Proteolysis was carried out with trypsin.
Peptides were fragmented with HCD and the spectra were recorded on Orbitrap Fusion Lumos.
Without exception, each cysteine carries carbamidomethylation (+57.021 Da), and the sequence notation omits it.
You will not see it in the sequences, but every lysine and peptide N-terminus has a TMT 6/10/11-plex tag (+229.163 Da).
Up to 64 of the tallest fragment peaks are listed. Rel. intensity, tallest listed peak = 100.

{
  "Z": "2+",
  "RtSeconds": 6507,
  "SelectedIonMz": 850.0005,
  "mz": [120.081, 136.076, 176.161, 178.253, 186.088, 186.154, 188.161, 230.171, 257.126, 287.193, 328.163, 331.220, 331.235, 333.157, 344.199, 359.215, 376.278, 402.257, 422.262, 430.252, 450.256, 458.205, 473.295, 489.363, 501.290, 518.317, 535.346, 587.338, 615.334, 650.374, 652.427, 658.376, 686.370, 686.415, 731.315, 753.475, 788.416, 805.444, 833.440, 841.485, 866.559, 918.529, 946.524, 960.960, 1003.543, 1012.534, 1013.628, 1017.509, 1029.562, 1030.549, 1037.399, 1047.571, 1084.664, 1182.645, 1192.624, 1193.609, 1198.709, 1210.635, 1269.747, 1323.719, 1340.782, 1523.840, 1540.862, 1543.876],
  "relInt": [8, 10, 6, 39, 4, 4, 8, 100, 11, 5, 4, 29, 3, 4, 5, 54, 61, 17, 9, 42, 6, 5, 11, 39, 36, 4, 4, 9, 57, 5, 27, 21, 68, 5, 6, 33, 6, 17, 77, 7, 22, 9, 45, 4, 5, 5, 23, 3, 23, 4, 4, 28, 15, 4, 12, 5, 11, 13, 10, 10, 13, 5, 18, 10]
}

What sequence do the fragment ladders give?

The precursor at m/z 850.0005, charge 2+, has a neutral mass of 1697.986 Da.

Reading from the C-terminal end, the y series starts at water plus a proton (19.018):
y1 376.278: +357.260 = K(+229.16)
y2 489.363: +113.085 = L/I
y3 652.427: +163.064 = Y
y4 753.475: +101.048 = T
y5 866.559: +113.084 = L/I
y6 1013.628: +147.069 = F
y7 1084.664: +71.036 = A
y8 1198.709: +114.045 = N
y9 1269.747: +71.038 = A
y10 1340.782: +71.035 = A
Remaining mass between the last y ion and MH+: 358.21 = E with the terminal +229.16

From the N-terminus, the b series, with one proton (1.007) as its origin:
b1 359.215: +358.208 = E with the terminal +229.16
b2 430.252: +71.037 = A
b3 501.290: +71.038 = A
b4 615.334: +114.044 = N
b5 686.370: +71.036 = A
b6 833.440: +147.070 = F
b7 946.524: +113.084 = L/I
b8 1047.571: +101.047 = T
b9 1210.635: +163.064 = Y
b10 1323.719: +113.084 = L/I
Step from the final b ion to the whole peptide (MH+ - H2O): 357.26 = K(+229.16)

Assigned peptide EAANAFLTYLK, theoretical mass 1697.976 Da. Note that the steps do not separate L from I.

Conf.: 99%
What each peak is: intact tag 230.171; b6 833.440; b5 686.370; y1 376.278; b4 615.334; b1 359.215; b7 946.524; b2 430.252; y2 489.363; b3 501.290; y4 753.475; a1 331.220; b8 1047.571; y3 652.427; y6 1013.628; b8-H2O 1029.562; y5 866.559; a5 658.376; a6 805.444; a2 402.257; y7 1084.664; y10 1340.782; b9 1210.635; b9-H2O 1192.624; y8 1198.709; int(AAN) 257.126; a3 473.295; Imm-Y 136.076; y9 1269.747; b10 1323.719; a7 918.529; a4 587.338; Imm-F 120.081; precursor-NH3^2 841.485; b9-NH3 1193.609; b8-NH3 1030.549; int(AN) 186.088; int(NAF) 333.157; a9 1182.645; int(AANA) 328.163